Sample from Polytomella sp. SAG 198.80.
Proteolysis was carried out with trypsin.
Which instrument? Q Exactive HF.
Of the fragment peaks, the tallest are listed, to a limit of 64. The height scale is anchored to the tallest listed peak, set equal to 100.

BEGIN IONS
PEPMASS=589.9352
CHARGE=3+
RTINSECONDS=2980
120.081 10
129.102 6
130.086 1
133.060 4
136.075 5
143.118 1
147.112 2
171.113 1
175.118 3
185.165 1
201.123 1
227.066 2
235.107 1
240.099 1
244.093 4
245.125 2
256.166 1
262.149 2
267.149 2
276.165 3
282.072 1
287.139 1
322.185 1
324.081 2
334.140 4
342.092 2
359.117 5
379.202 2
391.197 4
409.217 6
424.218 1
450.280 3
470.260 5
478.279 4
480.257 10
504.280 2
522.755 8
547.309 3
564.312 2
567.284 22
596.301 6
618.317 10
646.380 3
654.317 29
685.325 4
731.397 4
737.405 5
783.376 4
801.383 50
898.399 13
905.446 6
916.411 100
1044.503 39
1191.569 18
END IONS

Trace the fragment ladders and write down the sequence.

The neutral mass calculated from the precursor m/z 589.9352 and charge 3+ is 1766.784 Da.

y series from the C-terminal end, starting value H2O + H+ (19.018):
y1 175.118: +156.100 = R
y2 262.149: +87.031 = S
y3 409.217: +147.068 = F
y4 480.257: +71.040 = A
y5 567.284: +87.027 = S
y6 654.317: +87.033 = S
y7 801.383: +147.066 = F
y8 916.411: +115.028 = D
y9 1044.503: +128.092 = K
y10 1191.569: +147.066 = F
The last y ion falls 576.22 short of MH+, which corresponds to a stretch that the mass alone does not identify

b-ion series, N-terminus onward, starting at 1.007 (a proton):
b2 244.093: +243.086 = a gap consistent with D + Q, or E + N, or G + W
b3 359.117: +115.024 = D

From b 359.117, y 1191.569 and the neutral mass: 218.11 = a gap consistent with A + F

From these steps alone: <gap 243.086>D<gap 218.11>FKDFSSAFSR.

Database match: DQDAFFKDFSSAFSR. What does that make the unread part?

The gap of 243.086 is DQ, calculated 243.086.
The gap of 218.11 is AF, calculated 218.106.
The peptide's calculated mass is 1766.790 Da.

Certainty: 0.99
Identified fragments: {"y1": 175.12, "y2": 262.15, "y3": 409.22, "y4": 480.26, "y5": 567.28, "y6": 654.32, "y7": 801.38, "y8": 916.41, "y9": 1044.50, "y9^2": 522.76, "y10": 1191.57, "b2": 244.09, "b3": 359.12, "y2-NH3": 245.13, "y7-H2O": 783.38, "y8-H2O": 898.40, "b2-NH3": 227.07, "b3-NH3": 342.09, "FS internal": 235.11, "DAF internal": 334.14, "FKD internal": 391.20, "F immonium": 120.08}